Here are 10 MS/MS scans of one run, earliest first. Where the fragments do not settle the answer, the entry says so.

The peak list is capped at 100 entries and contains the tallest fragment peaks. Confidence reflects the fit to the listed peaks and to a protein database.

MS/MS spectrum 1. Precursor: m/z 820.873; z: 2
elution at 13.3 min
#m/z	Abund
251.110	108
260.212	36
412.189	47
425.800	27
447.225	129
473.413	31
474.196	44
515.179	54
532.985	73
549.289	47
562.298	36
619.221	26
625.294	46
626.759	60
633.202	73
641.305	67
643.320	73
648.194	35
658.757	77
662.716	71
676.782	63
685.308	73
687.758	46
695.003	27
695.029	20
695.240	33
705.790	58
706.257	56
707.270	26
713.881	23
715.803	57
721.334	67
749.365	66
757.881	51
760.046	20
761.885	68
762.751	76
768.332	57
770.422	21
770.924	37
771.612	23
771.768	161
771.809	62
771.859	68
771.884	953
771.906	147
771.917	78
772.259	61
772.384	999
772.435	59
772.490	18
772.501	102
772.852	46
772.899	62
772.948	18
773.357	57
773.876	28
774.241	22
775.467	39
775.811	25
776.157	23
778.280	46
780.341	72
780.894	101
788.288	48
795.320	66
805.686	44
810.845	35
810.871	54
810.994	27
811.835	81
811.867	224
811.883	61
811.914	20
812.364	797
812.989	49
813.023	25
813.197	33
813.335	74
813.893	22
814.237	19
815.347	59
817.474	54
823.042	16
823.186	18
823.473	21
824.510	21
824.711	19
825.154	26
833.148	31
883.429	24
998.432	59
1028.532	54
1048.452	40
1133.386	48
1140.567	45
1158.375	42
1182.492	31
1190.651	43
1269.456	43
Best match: EAASQRPLSSS[Phospho]ASNR
Estimated confidence: 35%
Could also be: EAASQRPLS[Phospho]SSASNR (prob. 35%); EAASQRPLSS[Phospho]SASNR (prob. 15%)
The site of the modification is ambiguous.
Fragment assignments (best match):
* 447.225 = y4
* 788.288 = y7
* 998.432 = y9
* 685.308 = y12(2+)
* 643.320 = b6
* 676.782 = b13(2+)
* 625.294 = b6-18
* 771.884 = prec-98(2+)
* 811.867 = prec-18(2+)
* 812.364 = prec-17(2+)

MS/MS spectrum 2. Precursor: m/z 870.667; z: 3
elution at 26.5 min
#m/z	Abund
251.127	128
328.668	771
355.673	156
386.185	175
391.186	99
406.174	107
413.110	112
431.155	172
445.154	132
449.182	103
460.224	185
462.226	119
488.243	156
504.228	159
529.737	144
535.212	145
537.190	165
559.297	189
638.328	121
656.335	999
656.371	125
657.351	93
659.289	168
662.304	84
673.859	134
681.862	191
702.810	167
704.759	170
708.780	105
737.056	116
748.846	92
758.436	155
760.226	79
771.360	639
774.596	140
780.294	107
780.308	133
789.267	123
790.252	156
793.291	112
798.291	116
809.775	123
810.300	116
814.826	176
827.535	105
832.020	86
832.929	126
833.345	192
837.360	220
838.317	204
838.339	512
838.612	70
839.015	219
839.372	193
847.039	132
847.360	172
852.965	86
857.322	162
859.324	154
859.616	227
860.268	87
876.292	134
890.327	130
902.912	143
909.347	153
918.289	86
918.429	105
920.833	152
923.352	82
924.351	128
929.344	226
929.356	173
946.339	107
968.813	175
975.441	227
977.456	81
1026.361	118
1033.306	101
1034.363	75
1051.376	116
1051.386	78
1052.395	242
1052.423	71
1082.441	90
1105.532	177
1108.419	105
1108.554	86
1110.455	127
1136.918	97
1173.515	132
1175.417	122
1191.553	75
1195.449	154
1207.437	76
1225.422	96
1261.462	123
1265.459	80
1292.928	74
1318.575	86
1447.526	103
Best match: NYAGEEEEEGSGSS[Phospho]EGFDPPATDR
Estimated confidence: 65%
Could also be: NYAGEEEEEGSGS[Phospho]SEGFDPPATDR (prob. 30%)
The site of the modification is ambiguous.
Fragment assignments (best match):
* 391.186 = y3
* 462.226 = y4
* 656.335 = y6
* 328.668 = y6(2+)
* 771.360 = y7
* 386.185 = y7(2+)
* 918.429 = y8
* 975.441 = y9
* 780.308 = y15(2+)
* 909.347 = y17(2+)
* 406.174 = b4
* 535.212 = b5
* 793.291 = b7
* 1051.386 = b9
* 1108.419 = b10
* 1195.449 = b11
* 638.328 = y6-18
* 1173.515 = y11-98
* 659.289 = y13-98(2+)
* 702.810 = y14-98(2+)
* 1082.441 = y21-98(2+)
* 1034.363 = b9-17
* 445.154 = int GEEE

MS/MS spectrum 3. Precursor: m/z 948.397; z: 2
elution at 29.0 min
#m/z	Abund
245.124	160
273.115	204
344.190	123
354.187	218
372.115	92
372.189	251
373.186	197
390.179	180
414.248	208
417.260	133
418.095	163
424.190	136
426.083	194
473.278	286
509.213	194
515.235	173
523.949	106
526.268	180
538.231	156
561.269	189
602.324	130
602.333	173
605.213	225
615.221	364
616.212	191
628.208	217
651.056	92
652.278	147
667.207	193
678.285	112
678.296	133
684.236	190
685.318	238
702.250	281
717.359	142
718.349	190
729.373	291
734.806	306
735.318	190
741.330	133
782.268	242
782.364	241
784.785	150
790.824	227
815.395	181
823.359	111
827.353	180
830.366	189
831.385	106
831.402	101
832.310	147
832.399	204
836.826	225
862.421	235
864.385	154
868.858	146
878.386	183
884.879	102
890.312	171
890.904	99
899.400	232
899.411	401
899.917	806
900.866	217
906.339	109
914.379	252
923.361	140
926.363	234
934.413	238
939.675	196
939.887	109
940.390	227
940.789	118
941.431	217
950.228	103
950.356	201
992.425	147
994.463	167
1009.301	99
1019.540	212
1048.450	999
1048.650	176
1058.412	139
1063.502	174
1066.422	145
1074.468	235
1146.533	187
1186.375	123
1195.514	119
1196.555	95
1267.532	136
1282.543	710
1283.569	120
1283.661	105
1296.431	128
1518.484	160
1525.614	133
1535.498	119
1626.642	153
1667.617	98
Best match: AGNWPGS[Phospho]PQVSGPS[Phospho]PAAR
Estimated confidence: 80%
Could also be: AGNWPGSPQVS[Phospho]GPS[Phospho]PAAR (prob. 5%)
The site of the modification is ambiguous.
Fragment assignments (best match):
* 414.248 = y4
* 678.296 = y6
* 735.318 = y7
* 1146.533 = y11
* 827.353 = y15(2+)
* 685.318 = y14-98(2+)
* 509.213 = b5-17
* 652.278 = b7-98
* 1063.502 = b11-98
* 899.411 = prec-98(2+)
* 939.887 = prec-17(2+)
* 899.917 = prec-98(2+) M+1
* 940.390 = prec-17(2+) M+1

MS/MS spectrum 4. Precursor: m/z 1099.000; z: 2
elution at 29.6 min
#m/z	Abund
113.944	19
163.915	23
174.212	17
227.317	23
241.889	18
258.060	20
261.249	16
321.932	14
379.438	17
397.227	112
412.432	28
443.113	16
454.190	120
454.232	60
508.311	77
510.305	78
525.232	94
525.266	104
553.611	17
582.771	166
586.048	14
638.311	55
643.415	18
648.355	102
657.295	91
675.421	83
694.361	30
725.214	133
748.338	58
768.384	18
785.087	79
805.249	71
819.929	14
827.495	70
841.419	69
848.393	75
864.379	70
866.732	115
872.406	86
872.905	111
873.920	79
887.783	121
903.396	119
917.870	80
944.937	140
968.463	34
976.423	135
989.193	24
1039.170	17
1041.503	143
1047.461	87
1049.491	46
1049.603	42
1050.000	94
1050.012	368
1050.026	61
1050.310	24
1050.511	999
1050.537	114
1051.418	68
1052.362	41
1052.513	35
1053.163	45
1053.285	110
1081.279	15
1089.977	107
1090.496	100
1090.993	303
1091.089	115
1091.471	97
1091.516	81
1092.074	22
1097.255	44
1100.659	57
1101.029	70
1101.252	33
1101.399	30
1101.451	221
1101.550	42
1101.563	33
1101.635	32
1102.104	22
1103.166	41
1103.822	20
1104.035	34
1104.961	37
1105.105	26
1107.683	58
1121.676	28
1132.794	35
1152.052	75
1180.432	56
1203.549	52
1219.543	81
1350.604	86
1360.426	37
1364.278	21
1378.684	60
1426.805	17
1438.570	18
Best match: [Gln->pyro-Glu]-QVAGDAPVEQATAETAS[Phospho]PVHR
Estimated confidence: 90%
Could also be: none close
Molecular formula: C89H142N27O36P; Theoretical neutral mass: 2195.9848 Da; Matched intensity: 26%; Stretches of unproven order: Q1-D5, P7-Q10, T15-R21
Fragment assignments:
* 976.423 = y8
* 1047.461 = y9
* 1219.543 = y11
* 872.406 = y16(2+)
* 454.190 = b5
* 525.232 = b6
* 1049.491 = b11
* 1350.604 = b14
* 657.295 = y5-18
* 648.355 = y6-98
* 1050.537 = y10-98
* 1378.684 = y13-98
* 1203.549 = b13-18
* 1050.012 = prec-98(2+)
* 1089.977 = prec-18(2+)
* 1090.496 = prec-17(2+)
* 454.232 = int PVEQ
* 525.266 = int PVEQA
* 872.905 = y16(2+) M+1

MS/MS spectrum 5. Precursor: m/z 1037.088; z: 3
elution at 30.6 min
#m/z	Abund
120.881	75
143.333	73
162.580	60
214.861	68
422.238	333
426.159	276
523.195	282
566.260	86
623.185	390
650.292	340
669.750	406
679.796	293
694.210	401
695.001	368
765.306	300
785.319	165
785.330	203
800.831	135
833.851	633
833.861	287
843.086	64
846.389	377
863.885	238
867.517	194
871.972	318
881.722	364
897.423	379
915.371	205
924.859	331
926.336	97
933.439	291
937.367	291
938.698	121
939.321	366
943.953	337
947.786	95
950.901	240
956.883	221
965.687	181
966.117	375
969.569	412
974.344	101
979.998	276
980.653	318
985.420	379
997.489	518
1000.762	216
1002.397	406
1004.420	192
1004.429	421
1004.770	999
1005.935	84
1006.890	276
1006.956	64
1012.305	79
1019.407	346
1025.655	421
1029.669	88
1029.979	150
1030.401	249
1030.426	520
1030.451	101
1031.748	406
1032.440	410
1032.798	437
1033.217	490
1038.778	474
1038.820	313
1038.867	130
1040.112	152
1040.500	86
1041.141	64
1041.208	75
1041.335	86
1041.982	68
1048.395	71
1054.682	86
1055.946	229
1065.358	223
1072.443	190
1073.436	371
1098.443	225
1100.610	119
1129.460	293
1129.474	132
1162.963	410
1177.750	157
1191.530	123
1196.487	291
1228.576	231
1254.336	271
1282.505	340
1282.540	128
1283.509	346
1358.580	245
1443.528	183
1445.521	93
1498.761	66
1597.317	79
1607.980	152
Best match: SIDTESQGSSHFS[Phospho]PPDDIGSAESNC[Carbamidomethyl]NYK
Estimated confidence: 40%
Could also be: S[Phospho]IDTESQGSSHFSPPDDIGSAESNC[Carbamidomethyl]NYK (prob. 15%); SIDTES[Phospho]QGSSHFSPPDDIGSAESNC[Carbamidomethyl]NYK (prob. 15%); SIDTESQGS[Phospho]SHFSPPDDIGSAESNC[Carbamidomethyl]NYK (prob. 10%)
The site of the modification is ambiguous.
Fragment assignments (best match):
* 785.319 = y6
* 985.420 = y8
* 1072.443 = y9
* 1129.460 = y10
* 785.330 = y14(2+)
* 833.851 = y15(2+)
* 1282.505 = y23(2+)
* 1129.474 = b11
* 1443.528 = b13
* 1019.407 = b19(2+)
* 1098.443 = b21(2+)
* 1162.963 = b22(2+)
* 1004.429 = prec-98(3+)
* 1004.770 = prec-98(3+) M+1

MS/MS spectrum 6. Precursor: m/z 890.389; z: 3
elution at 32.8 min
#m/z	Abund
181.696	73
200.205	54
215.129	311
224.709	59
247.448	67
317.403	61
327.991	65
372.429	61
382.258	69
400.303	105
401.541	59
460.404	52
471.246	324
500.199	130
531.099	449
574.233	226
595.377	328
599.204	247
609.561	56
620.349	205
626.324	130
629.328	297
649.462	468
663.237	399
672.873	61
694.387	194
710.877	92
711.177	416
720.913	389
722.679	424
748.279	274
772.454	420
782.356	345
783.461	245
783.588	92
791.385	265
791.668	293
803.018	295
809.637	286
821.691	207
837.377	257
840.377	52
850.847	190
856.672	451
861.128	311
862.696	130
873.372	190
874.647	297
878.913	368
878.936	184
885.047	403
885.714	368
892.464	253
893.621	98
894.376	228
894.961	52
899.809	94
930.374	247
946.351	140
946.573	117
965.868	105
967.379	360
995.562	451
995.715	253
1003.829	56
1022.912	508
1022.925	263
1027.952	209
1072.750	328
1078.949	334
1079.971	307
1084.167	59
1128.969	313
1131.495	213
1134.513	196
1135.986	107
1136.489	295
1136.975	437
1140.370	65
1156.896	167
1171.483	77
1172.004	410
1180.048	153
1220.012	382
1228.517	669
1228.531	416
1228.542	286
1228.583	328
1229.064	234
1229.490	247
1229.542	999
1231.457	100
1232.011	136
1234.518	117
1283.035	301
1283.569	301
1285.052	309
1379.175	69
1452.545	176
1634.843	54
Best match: NVNANLLAEAGTSQDGGDAGTS[Phospho]HDFK
Estimated confidence: 55%
Could also be: NVNANLLAEAGTSQDGGDAGT[Phospho]SHDFK (prob. 25%); NVNANLLAEAGTS[Phospho]QDGGDAGTSHDFK (prob. 5%)
The site of the modification is ambiguous.
Fragment assignments (best match):
* 930.374 = y18(2+)
* 965.868 = y19(2+)
* 1078.949 = y21(2+)
* 1135.986 = y22(2+)
* 1171.483 = y23(2+)
* 1228.517 = y24(2+)
* 626.324 = b6
* 1220.012 = y24-17(2+)
* 1229.064 = y25-98(2+)

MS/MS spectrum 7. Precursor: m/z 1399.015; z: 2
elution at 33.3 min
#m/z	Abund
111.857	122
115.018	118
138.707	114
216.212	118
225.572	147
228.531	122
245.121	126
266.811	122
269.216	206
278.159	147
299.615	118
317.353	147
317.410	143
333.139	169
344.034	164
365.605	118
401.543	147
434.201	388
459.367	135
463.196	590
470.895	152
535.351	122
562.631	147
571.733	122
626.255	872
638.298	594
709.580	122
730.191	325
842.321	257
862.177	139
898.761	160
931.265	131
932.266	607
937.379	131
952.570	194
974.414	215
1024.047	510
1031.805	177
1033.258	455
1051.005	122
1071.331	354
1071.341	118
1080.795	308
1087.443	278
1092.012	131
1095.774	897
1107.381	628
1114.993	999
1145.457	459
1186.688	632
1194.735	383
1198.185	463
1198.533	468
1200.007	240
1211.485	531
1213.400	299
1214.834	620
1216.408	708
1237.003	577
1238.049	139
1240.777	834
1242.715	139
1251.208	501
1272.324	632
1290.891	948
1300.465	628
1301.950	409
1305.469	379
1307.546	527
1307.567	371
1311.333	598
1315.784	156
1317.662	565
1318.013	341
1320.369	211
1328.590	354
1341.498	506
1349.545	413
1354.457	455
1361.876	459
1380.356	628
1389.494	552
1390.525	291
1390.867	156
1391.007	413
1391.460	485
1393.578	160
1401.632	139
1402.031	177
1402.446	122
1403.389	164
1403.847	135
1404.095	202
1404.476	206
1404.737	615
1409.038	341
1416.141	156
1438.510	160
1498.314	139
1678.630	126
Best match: GAYGGGYGGY[Phospho]DDYNGYNDGYGFGSDR
Estimated confidence: 65%
Could also be: GAYGGGYGGYDDY[Phospho]NGYNDGYGFGSDR (prob. 10%); GAYGGGY[Phospho]GGYDDYNGYNDGYGFGSDR (prob. 10%)
The site of the modification is ambiguous.
Fragment assignments (best match):
* 434.201 = y4
* 638.298 = y6
* 1087.443 = y10
* 1307.546 = y12
* 463.196 = b6
* 626.255 = b7
* 1213.400 = b12
* 1216.408 = y22-17(2+)
* 1390.525 = prec-17(2+)

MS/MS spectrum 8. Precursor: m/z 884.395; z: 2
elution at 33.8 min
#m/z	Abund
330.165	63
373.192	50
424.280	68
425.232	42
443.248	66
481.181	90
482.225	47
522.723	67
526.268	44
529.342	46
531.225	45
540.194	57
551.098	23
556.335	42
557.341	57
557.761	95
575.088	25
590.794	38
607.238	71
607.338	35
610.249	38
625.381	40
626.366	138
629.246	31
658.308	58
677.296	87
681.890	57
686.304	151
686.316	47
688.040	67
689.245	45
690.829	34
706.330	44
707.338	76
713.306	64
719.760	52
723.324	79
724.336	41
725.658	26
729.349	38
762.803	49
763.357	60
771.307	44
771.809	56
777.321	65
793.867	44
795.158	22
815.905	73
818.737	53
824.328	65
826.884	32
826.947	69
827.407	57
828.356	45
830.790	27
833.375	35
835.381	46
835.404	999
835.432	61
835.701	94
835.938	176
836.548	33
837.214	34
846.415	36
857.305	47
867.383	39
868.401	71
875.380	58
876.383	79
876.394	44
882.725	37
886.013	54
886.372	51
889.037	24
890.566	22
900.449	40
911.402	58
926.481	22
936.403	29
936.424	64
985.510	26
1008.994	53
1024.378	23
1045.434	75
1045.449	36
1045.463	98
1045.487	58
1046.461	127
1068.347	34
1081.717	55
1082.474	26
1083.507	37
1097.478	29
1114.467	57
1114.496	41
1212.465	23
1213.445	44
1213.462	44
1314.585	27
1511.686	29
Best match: LIESLS[Phospho]PDFC[Carbamidomethyl]HQNK
Estimated confidence: 99%
Could also be: none close
Molecular formula: C73H115N20O27PS; Theoretical neutral mass: 1766.7699 Da; Matched intensity: 31%; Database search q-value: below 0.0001; Stretches of unproven order: E3-S4, P7-D8, H11-K14
Fragment assignments:
* 526.268 = y4
* 686.304 = y5
* 833.375 = y6
* 1045.449 = y8
* 1212.465 = y9
* 771.307 = y12(2+)
* 443.248 = b4
* 556.335 = b5
* 723.324 = b6
* 1082.474 = b9
* 1114.467 = y9-98
* 1314.585 = y11-98
* 762.803 = y12-17(2+)
* 425.232 = b4-18
* 835.404 = prec-98(2+)
* 875.380 = prec-18(2+)
* 330.165 = int IES
* 540.194 = int C[Carbamidomethyl]HQN
* 771.809 = y12(2+) M+1

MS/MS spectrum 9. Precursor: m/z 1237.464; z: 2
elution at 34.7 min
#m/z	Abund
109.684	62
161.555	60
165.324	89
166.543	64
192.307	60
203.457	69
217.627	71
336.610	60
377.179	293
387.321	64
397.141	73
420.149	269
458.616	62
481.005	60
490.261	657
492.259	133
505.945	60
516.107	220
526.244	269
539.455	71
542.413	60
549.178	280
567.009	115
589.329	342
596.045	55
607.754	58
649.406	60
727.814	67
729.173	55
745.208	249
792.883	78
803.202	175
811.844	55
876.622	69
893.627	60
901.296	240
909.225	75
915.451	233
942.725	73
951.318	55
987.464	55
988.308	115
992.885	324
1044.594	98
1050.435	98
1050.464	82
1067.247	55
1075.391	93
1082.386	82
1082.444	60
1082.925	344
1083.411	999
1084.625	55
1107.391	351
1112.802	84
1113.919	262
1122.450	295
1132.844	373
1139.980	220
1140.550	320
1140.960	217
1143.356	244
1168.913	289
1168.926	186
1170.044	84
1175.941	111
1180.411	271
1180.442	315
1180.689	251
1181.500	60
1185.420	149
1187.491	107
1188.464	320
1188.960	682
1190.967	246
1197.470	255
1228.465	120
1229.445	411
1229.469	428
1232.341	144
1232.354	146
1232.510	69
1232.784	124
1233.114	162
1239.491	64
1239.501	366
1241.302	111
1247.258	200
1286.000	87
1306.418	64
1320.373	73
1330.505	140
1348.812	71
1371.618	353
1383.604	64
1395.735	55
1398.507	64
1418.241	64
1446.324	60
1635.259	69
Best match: [Gln->pyro-Glu]-QHY[Phospho]LS[Phospho]SEDEPDDNPDVLDSR
Estimated confidence: 55%
Could also be: [Gln->pyro-Glu]-QHY[Phospho]LSS[Phospho]EDEPDDNPDVLDSR (prob. 25%); [Gln->pyro-Glu]-QHYLS[Phospho]S[Phospho]EDEPDDNPDVLDSR (prob. 5%)
The site of the modification is ambiguous.
Fragment assignments (best match):
* 377.179 = y3
* 490.261 = y4
* 589.329 = y5
* 915.451 = y8
* 1232.354 = b9
* 1188.464 = prec-98(2+)
* 1188.960 = prec-98(2+) M+1

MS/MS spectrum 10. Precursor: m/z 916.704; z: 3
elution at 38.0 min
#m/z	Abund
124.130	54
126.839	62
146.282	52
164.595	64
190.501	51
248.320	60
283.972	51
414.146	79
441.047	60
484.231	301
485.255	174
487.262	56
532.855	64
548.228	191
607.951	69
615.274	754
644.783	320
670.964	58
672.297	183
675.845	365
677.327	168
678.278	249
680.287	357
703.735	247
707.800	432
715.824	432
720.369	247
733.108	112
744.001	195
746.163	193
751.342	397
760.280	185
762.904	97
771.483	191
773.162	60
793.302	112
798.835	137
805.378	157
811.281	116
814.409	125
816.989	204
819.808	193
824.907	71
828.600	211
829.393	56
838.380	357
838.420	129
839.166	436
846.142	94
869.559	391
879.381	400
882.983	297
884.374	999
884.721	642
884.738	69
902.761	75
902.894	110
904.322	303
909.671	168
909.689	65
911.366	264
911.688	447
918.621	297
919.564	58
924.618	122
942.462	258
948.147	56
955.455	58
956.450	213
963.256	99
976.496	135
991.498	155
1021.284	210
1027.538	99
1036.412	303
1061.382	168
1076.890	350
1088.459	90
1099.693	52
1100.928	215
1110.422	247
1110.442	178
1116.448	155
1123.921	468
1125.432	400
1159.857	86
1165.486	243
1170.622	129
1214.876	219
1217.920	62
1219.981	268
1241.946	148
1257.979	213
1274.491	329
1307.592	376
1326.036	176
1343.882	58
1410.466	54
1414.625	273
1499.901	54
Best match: SLLSHEFQDETDT[Phospho]EEET[Phospho]LYSSK
Estimated confidence: 20%
Could also be: SLLSHEFQDET[Phospho]DTEEET[Phospho]LYSSK (prob. 15%); SLLSHEFQDET[Phospho]DT[Phospho]EEETLYSSK (prob. 10%); SLLSHEFQDET[Phospho]DTEEETLY[Phospho]SSK (prob. 5%)
The site of the modification is ambiguous.
Fragment assignments (best match):
* 484.231 = y4
* 1036.412 = y8
* 1165.486 = y9
* 1274.491 = y20(2+)
* 814.409 = b7
* 942.462 = b8
* 1257.979 = b20(2+)
* 1125.432 = y18-98(2+)
* 1123.921 = b18-18(2+)

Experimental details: The biological source of the sample is Homo sapiens. Recorded for this sample: strain: HEK293T; material: cell lysate; extract: TiO2 phosphopeptide enrichment. The protease used was trypsin.